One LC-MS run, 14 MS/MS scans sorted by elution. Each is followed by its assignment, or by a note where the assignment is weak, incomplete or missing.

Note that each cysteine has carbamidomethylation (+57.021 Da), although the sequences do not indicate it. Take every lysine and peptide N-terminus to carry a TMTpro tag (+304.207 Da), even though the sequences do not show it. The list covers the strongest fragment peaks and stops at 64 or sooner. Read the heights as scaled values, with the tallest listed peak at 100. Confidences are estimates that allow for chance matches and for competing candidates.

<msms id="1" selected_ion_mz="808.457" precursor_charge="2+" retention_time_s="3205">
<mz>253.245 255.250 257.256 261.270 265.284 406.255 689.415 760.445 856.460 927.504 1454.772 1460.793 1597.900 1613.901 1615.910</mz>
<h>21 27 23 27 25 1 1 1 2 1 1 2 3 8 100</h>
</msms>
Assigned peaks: 856.460 y6 | 927.504 y7 | 406.255 b1 | 689.415 b4 | 760.445 b5
Rank 1: TSPVASGSSSK
P(correct): 0.90
Also possible: none in contention
Modified residues: only the fixed ones
Bond coverage: 3 of 10
Measured neutral mass: 1614.899 Da

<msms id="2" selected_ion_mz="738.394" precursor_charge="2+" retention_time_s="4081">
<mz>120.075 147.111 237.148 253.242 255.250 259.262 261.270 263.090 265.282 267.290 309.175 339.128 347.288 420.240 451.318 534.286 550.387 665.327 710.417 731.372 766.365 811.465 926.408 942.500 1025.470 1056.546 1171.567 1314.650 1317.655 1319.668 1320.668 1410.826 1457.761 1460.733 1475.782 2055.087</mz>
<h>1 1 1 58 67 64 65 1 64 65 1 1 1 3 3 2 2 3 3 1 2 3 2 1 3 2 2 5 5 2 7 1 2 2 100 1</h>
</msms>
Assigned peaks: 451.318 y1 | 550.387 y2 | 710.417 y3 | 811.465 y4 | 942.500 y5 | 1056.546 y6 | 420.240 b1 | 534.286 b2 | 665.327 b3 | 766.365 b4 | 926.408 b5 | 1025.470 b6 | 1475.782 precursor
Rank 1: DNMTCVK
P(correct): 0.90
Also possible: none in contention
Modified residues: only the fixed ones
Bond coverage: 6 of 6
Measured neutral mass: 1474.773 Da

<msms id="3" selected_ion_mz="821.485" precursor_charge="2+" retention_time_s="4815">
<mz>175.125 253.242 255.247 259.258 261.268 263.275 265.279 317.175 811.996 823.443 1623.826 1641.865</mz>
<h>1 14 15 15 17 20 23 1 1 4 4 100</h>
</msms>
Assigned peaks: -
Rank 1: DAVTTTVAGAK
P(correct): 0.60
Also possible: none in contention
Measured neutral mass: 1640.955 Da

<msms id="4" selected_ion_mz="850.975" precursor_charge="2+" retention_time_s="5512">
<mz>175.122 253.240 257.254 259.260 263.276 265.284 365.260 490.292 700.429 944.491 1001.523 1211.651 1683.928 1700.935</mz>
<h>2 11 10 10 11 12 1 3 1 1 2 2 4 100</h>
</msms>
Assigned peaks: 175.122 y1 | 944.491 y9 | 1001.523 y10 | 1211.651 y12 | 490.292 b2 | 700.429 b4 | 1700.935 precursor
Rank 1: GQPLGPAGVQVSMR
P(correct): 0.90
Also possible: none in contention
Modified residues: only the fixed ones
Bond coverage: 4 of 13
Measured neutral mass: 1699.935 Da

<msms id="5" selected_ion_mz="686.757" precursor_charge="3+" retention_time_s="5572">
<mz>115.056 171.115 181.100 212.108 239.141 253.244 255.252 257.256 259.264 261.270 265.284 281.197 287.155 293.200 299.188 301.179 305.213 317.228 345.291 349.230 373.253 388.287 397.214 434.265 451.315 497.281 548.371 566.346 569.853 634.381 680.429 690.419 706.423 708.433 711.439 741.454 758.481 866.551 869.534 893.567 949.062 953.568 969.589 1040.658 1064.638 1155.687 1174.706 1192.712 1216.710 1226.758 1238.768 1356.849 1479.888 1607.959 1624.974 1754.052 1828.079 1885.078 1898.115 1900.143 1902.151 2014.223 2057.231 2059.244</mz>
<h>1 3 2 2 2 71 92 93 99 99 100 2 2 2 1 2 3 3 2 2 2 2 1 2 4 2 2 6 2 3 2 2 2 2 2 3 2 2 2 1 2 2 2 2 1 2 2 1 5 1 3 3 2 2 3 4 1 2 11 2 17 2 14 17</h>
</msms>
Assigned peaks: 451.315 y1 | 566.346 y2 | 893.567 y5 | 1192.712 y8 | 434.265 b1 | 866.551 b2 | 690.419 b7++ | 1607.959 b9 | 1174.706 y8-H2O | 305.213 cleaved tag
Rank 1: EKPTTTLLDK
P(correct): 0.90
Also possible: none in contention
Modified residues: only the fixed ones
Bond coverage: 6 of 9
Measured neutral mass: 2057.249 Da

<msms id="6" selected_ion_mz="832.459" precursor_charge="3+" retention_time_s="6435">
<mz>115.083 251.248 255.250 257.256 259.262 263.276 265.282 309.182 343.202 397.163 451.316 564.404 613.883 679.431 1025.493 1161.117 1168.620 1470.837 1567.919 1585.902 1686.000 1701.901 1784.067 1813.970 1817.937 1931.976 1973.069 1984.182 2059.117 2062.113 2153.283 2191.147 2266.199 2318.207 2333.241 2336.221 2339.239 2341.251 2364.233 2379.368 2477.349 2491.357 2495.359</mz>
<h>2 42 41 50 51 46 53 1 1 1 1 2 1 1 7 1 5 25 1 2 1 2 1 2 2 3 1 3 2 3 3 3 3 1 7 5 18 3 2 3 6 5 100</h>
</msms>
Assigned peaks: 451.316 y1 | 564.404 y2 | 679.431 y3 | 613.883 y5++ | 1585.902 y8 | 1973.069 y12 | 1025.493 b7 | 1701.901 b10 | 1931.976 b12 | 1567.919 y8-H2O | 2495.359 precursor
Rank 1: MSTANTDPFKDDLK
P(correct): 0.90
Also possible: none in contention
Modified residues: only the fixed ones
Bond coverage: 8 of 13
Measured neutral mass: 2494.355 Da

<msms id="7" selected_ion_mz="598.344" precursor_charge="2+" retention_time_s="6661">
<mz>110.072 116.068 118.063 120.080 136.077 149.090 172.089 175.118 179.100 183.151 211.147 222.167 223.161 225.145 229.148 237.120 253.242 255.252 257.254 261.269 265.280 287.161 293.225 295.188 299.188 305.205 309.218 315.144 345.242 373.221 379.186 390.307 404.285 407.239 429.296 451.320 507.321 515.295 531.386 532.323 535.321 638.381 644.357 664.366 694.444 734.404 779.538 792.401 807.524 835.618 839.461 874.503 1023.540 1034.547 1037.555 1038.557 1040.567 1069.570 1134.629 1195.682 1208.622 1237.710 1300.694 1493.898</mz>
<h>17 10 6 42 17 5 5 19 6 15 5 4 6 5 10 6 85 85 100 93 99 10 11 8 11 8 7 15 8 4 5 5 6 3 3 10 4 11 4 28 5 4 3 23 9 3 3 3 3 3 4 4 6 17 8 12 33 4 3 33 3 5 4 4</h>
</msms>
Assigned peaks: 175.118 y1 | 532.323 y4 | 792.401 y6 | 404.285 b1 | 535.321 b2 | 664.366 b3 | 874.503 b5 | 515.295 y4-NH3 | 507.321 a2 | 1195.682 precursor | 120.080 immonium F
Rank 1: VMEPLFR
P(correct): 0.90
Also possible: none in contention
Modified residues: only the fixed ones
Bond coverage: 5 of 6
Measured neutral mass: 1194.673 Da

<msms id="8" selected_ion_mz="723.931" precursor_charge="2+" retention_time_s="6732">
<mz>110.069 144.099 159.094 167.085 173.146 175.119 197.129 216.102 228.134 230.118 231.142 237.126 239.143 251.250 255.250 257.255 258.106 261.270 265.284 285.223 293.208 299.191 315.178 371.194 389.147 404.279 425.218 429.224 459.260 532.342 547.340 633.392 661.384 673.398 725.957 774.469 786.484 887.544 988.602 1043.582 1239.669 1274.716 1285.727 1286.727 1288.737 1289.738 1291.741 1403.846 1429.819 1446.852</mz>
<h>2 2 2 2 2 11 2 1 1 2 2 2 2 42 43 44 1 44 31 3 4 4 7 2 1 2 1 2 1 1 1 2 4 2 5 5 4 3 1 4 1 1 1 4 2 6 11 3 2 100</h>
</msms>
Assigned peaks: 175.119 y1 | 673.398 y6 | 786.484 y7 | 1043.582 y9 | 404.279 b1 | 532.342 b2 | 661.384 b3 | 774.469 b4 | 887.544 b5 | 988.602 b6 | 633.392 a3 | 1446.852 precursor
Rank 1: VQEIITNAVR
P(correct): 0.90
Also possible: none in contention
Modified residues: only the fixed ones
Bond coverage: 7 of 9
Measured neutral mass: 1445.847 Da

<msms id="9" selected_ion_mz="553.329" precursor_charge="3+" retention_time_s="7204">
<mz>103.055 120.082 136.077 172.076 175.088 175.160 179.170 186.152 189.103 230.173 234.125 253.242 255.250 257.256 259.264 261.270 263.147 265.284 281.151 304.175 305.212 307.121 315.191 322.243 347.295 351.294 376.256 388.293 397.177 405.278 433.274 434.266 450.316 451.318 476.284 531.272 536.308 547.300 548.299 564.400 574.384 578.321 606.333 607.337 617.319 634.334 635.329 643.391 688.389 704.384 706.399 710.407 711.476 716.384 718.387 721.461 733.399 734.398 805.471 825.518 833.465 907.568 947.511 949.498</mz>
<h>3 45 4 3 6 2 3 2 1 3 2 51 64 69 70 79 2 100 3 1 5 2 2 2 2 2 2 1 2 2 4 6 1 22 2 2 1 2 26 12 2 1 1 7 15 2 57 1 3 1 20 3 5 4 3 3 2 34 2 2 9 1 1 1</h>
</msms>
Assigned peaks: 451.318 y1 | 564.400 y2 | 711.476 y3 | 825.518 y4 | 433.274 b1 | 548.299 b2 | 635.329 b3 | 734.398 b4 | 833.465 b5 | 947.511 b6 | 907.568 y5-NH3 | 531.272 b2-NH3 | 617.319 b3-H2O | 716.384 b4-H2O | 405.278 a1 | 607.337 a3 | 706.399 a4 | 805.471 a5 | 120.082 immonium F | 305.212 cleaved tag
Rank 1: QDSVVNFLK
P(correct): 0.99
Also possible: none in contention
Modified residues: only the fixed ones
Bond coverage: 8 of 8
Measured neutral mass: 1656.965 Da

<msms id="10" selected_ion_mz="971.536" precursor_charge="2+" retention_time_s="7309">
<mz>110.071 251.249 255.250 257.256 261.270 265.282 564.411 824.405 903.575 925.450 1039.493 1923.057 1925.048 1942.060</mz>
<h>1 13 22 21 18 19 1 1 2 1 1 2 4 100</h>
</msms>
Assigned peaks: 564.411 y2 | 903.575 y5 | 824.405 b4 | 925.450 b5 | 1039.493 b6
Rank 1: DCMLTNPELLK
P(correct): 0.90
Also possible: none in contention
Modified residues: only the fixed ones
Bond coverage: 4 of 10
Measured neutral mass: 1941.057 Da

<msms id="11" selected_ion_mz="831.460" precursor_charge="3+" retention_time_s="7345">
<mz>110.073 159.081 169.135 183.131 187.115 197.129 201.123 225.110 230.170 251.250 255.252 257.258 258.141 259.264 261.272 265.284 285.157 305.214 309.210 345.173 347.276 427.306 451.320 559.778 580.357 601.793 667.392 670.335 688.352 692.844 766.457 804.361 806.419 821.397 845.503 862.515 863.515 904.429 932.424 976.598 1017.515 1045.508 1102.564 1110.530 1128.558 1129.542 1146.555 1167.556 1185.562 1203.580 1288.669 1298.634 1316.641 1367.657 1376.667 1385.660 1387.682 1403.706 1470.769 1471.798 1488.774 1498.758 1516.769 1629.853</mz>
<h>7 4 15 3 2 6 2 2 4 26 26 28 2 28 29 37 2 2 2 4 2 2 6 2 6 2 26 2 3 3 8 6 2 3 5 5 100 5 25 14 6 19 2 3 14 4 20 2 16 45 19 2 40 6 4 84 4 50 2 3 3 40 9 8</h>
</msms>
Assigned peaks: 451.320 y1 | 580.357 y2 | 667.392 y3 | 766.457 y4 | 863.515 y5 | 976.598 y6 | 345.173 b3++ | 804.361 b4 | 932.424 b5 | 1045.508 b6 | 1146.555 b7 | 1203.580 b8 | 1316.641 b9 | 1403.706 b10 | 1516.769 b11 | 1629.853 b12 | 845.503 y5-H2O | 1128.558 b7-H2O | 1129.542 b7-NH3 | 1185.562 b8-H2O | 1298.634 b9-H2O | 1385.660 b10-H2O | 1498.758 b11-H2O | 806.419 b12-H2O++ | 904.429 a5 | 1017.515 a6 | 1288.669 a9 | 1488.774 a11 | 169.135 PV-CO internal | 197.129 PV internal | 201.123 LS internal | 110.073 immonium H | 305.214 cleaved tag
Rank 1: CHSDQLTGLSLLPVSEK
P(correct): 0.99
Also possible: none in contention
Modified residues: only the fixed ones
Bond coverage: 14 of 16
Measured neutral mass: 2491.358 Da

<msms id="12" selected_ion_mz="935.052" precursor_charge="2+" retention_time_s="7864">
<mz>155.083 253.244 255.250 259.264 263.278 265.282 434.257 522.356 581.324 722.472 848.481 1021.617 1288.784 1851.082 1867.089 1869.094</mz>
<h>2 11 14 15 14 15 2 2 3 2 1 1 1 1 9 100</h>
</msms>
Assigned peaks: 522.356 y2 | 722.472 y4 | 1021.617 y7 | 1288.784 y10 | 434.257 b1 | 581.324 b2 | 848.481 b5 | 1869.094 precursor
Rank 1: EFPGLAEVTVAK
P(correct): 0.90
Also possible: none in contention
Modified residues: only the fixed ones
Bond coverage: 5 of 11
Measured neutral mass: 1868.089 Da

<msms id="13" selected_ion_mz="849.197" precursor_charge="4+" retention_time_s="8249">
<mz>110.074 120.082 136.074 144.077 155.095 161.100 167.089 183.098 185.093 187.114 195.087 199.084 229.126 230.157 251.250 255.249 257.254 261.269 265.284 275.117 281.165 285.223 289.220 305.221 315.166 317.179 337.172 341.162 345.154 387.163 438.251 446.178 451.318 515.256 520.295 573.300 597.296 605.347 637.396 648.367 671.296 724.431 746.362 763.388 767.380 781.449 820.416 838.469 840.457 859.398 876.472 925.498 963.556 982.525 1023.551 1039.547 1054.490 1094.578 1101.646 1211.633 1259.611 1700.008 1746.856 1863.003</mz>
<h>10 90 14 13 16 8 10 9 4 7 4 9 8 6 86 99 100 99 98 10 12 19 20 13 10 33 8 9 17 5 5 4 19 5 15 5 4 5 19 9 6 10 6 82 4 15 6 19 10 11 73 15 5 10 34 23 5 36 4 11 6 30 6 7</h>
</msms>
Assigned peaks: 451.318 y1 | 637.396 y2 | 724.431 y3 | 781.449 y4 | 838.469 y5 | 925.498 y6 | 982.525 y7 | 1039.547 y8 | 1211.633 y10 | 648.367 b3 | 763.388 b4 | 876.472 b5 | 1023.551 b6 | 1094.578 b7 | 746.362 b4-NH3 | 120.082 immonium F
Rank 1: SQQDLFAVDTQTGSVTSLTAGGSGGSWK
P(correct): 0.90
Also possible: none in contention
Modified residues: only the fixed ones
Bond coverage: 14 of 27
Measured neutral mass: 3392.759 Da

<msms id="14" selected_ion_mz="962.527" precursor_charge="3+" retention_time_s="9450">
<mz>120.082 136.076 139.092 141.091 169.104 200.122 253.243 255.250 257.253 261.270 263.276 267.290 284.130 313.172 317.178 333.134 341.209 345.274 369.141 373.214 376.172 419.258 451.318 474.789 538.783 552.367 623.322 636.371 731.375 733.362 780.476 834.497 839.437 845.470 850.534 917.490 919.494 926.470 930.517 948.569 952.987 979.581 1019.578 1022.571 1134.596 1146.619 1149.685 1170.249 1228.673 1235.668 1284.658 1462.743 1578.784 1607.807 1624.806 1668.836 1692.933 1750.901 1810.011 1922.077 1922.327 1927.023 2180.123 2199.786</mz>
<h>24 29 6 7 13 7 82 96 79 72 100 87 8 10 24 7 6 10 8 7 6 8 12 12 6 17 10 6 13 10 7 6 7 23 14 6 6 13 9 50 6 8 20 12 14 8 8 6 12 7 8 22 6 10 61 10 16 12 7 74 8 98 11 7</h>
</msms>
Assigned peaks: 451.318 y1 | 552.367 y2 | 780.476 y4 | 948.569 y6 | 474.789 y6++ | 1019.578 b7 | 1134.596 b8 | 1624.806 b12 | 834.497 y5-NH3 | 845.470 b5-H2O | 1607.807 b12-NH3 | 136.076 immonium Y
Rank 1: QTITDGVDVNNYLSLPADLTK
P(correct): 0.90
Also possible: none in contention
Modified residues: only the fixed ones
Bond coverage: 7 of 20
Measured neutral mass: 2884.559 Da

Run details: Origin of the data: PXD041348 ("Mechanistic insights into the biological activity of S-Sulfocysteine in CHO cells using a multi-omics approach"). The sample material stems from Cricetulus griseus. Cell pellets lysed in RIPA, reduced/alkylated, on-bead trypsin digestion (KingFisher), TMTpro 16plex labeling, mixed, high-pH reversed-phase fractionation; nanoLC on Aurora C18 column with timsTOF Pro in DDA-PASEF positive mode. The sample: run type: fraction series; strain: CHO-K1 GS; material: cells; extract: tryptic peptides, high pH reversed-phase fraction; fraction: fraction 3. For digestion, trypsin was used. Instrument | timsTOF Pro.